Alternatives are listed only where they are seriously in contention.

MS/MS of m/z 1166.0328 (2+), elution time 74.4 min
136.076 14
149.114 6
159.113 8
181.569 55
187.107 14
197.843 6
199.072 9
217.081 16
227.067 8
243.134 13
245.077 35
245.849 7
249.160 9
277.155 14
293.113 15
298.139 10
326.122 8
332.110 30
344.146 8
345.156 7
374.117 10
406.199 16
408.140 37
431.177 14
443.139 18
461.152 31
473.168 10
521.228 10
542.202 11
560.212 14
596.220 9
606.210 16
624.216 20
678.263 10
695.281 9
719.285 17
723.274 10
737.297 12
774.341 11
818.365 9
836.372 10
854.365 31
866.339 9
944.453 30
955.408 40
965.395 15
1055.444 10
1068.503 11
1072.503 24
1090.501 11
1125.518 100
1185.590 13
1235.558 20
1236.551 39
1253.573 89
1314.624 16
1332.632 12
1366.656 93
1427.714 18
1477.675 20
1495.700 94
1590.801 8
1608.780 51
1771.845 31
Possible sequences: {"VSEDEYLEIQGITREQSGDY": 0.99}
Mods: none | Matched intensity: 72% | Cleavages seen: 11 of 19 | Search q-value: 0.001 | From protein: Neurotrimin (NTM, Q9P121) | Location: 180-199 | Species: Homo sapiens | Observed mass: 2330.051 Da | Order taken from the database: V1-S2, E3-D4, R14-Y20
Peak labels: imm. Y (136.076), a2 (159.113), b2 (187.107), int SE-H2O (199.072), int SE (217.081), int ED-H2O (227.067), int LE (243.134), int ED (245.077), int YL-CO (249.160), int YL (277.155), int EY (293.113), b3-H2O (298.139), int SED (332.110), int EDE (374.117), int EYL (406.199), int DEY (408.140), b4 (431.177), int SEDE (461.152), b5-H2O (542.202), b5 (560.212), b6 (723.274), b7-H2O (818.365), b7 (836.372), y7 (854.365), y8 (955.408), b8 (965.395), y9 (1068.503), y10 (1125.518), y11-H2O (1235.558), y11-NH3 (1236.551), y11 (1253.573), y12 (1366.656), y13-H2O (1477.675), y13 (1495.700), y14-H2O (1590.801), y14 (1608.780), y15 (1771.845)

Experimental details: The material is from Homo sapiens. The study determines cryo-EM structures of assembled TDP-43 filaments from prefrontal cortex of individuals with type A FTLD-TDP. Mass spectrometry of the sarkosyl-insoluble, pronase-treated filament fraction was used to identify post-translational modifications of assembled TDP-43. The two runs are STAGE-tip fractions of chymotryptic digests; there is no control group. Proteins were proteolysed with chymotrypsin. The spectra come from Orbitrap Eclipse, and fragmentation was by HCD.